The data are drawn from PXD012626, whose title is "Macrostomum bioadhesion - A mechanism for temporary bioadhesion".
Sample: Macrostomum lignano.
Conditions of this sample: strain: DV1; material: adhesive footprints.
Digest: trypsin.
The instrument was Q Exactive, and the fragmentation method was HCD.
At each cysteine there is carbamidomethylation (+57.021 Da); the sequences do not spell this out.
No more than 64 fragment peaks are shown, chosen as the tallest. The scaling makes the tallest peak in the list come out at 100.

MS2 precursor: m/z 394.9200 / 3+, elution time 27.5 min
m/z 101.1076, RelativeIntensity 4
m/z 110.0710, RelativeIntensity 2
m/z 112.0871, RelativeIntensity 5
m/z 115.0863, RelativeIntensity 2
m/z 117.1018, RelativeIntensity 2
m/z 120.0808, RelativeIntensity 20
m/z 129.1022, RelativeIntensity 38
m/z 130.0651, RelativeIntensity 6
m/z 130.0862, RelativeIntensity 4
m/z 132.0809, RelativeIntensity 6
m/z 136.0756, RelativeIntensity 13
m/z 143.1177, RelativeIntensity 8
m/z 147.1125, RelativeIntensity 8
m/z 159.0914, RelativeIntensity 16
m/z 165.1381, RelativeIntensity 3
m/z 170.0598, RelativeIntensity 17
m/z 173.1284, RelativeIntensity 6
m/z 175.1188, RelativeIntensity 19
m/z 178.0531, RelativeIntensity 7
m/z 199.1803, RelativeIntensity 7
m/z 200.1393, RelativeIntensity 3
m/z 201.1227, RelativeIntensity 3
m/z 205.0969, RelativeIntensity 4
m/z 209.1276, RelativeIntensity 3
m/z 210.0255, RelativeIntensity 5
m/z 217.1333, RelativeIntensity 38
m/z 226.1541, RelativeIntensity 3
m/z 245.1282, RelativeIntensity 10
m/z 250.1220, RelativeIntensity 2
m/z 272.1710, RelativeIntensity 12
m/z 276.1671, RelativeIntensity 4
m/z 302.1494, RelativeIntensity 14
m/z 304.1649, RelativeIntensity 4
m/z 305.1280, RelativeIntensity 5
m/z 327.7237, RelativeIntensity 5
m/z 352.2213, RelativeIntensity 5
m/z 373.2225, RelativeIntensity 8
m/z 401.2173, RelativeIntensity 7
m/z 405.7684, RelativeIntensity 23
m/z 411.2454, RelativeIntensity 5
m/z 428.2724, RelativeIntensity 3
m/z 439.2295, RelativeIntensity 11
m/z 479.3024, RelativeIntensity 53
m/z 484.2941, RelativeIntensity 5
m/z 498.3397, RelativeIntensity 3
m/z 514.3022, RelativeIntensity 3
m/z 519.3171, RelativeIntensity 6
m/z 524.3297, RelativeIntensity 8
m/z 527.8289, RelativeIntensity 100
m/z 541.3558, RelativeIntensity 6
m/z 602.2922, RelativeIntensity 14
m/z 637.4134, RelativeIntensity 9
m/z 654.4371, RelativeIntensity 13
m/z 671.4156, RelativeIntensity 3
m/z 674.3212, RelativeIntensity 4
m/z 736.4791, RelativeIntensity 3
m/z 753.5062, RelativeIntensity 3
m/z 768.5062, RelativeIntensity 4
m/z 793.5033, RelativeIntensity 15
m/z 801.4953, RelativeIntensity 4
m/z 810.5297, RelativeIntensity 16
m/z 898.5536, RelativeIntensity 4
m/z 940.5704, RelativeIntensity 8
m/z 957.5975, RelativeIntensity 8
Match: KPFGVLIRPR (prob. 99%)
Mass error: -1.3 ppm | Bonds covered: 9 of 9 | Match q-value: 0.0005 | Measured neutral mass: 1181.738 Da | Order not shown by the fragments: none
Peak identities:
175.1188 → y1
272.1710 → y2
428.2724 → y3
541.3558 → y4
654.4371 → y5
327.7237 → y5++
753.5062 → y6
810.5297 → y7
405.7684 → y7++
957.5975 → y8
479.3024 → y8++
527.8289 → y9++
352.2213 → y9+++
226.1541 → b2
373.2225 → b3
411.2454 → y3-NH3
524.3297 → y4-NH3
637.4134 → y5-NH3
736.4791 → y6-NH3
793.5033 → y7-NH3
940.5704 → y8-NH3
519.3171 → y9-NH3++
209.1276 → b2-NH3
101.1076 → a1
205.0969 → internal FG
217.1333 → internal PF-CO
245.1282 → internal PF
302.1494 → internal PFG
304.1649 → internal FGV
401.2173 → internal PFGV
514.3022 → internal PFGVL
112.0871 → imm. R-NH3
120.0808 → imm. F